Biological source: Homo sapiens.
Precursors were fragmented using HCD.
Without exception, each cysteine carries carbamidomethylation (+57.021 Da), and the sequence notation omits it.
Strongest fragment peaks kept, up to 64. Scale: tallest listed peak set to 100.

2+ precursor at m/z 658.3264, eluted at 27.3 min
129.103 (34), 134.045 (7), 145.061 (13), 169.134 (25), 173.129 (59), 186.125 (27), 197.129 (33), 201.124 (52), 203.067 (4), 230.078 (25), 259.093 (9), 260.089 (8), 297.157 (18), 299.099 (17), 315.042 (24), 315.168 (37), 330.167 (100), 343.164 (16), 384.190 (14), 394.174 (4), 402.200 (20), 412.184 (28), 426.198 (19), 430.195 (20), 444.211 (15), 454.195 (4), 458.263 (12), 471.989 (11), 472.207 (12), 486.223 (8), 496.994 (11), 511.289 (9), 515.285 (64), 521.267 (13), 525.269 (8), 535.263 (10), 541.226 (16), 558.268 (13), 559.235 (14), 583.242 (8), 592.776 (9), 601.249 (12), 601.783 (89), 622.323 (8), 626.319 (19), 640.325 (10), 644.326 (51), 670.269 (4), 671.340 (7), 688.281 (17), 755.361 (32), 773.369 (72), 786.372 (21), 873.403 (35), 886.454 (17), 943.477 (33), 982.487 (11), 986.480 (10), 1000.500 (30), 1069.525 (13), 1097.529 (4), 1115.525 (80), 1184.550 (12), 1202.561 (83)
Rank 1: ISN[+0.9840]GGLEEGKPVD, firm
Mods: deamidation on N3
Precursor mass error: +6.0 ppm
Share of listed intensity explained: 76%
Organism: Homo sapiens
Stretches of unproven order: P11-V12
Fragment ions:
129.103 34 unassigned
134.045 7 y1
145.061 13 unassigned
169.134 25 internal-PV-CO
173.129 59 a2
186.125 27 internal-GK
197.129 33 internal-PV
201.124 52 b2
203.067 4 internal-SN[+0.9840]
230.078 25 internal-N[+0.9840]GG
259.093 9 internal-EE
260.089 8 internal-SN[+0.9840]G
297.157 18 internal-EGK-H2O
299.099 17 unassigned
315.042 24 unassigned
315.168 37 internal-EGK
330.167 100 y3
343.164 16 internal-N[+0.9840]GGL
384.190 14 unassigned
394.174 4 unassigned
402.200 20 a5
412.184 28 b5-H2O
426.198 19 unassigned
430.195 20 b5
444.211 15 internal-EEGK
454.195 4 unassigned
458.263 12 y4
471.989 11 unassigned
472.207 12 unassigned
486.223 8 unassigned
496.994 11 unassigned
511.289 9 unassigned
515.285 64 y5
521.267 13 unassigned
525.269 8 b6-H2O
535.263 10 unassigned
541.226 16 unassigned
558.268 13 y11²⁺
559.235 14 unassigned
583.242 8 unassigned
592.776 9 y12-H2O²⁺
601.249 12 unassigned
601.783 89 y12²⁺
622.323 8 unassigned
626.319 19 y6-H2O
640.325 10 unassigned
644.326 51 y6
670.269 4 unassigned
671.340 7 unassigned
688.281 17 unassigned
755.361 32 y7-H2O
773.369 72 y7
786.372 21 unassigned
873.403 35 unassigned
886.454 17 y8
943.477 33 y9
982.487 11 y10-H2O
986.480 10 b10
1000.500 30 y10
1069.525 13 unassigned
1097.529 4 unassigned
1115.525 80 y11
1184.550 12 y12-H2O
1202.561 83 y12